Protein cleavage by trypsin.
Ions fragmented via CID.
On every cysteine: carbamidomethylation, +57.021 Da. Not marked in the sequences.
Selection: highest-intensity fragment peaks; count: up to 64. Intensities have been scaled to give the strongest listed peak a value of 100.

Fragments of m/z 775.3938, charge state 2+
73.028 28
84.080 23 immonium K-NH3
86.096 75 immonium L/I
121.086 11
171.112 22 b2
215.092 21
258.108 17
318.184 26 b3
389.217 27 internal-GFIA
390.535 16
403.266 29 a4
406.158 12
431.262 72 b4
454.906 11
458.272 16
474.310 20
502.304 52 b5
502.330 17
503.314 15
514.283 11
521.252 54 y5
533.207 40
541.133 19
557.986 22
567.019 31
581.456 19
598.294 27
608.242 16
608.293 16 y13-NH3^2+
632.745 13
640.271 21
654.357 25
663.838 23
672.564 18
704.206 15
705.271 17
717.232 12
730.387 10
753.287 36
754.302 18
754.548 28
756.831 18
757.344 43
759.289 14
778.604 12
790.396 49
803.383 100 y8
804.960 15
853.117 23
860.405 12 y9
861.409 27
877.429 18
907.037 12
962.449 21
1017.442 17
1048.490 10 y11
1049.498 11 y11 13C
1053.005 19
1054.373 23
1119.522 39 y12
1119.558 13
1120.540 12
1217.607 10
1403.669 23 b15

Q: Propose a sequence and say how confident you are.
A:
* LGFIASTGPNASESAK - 99%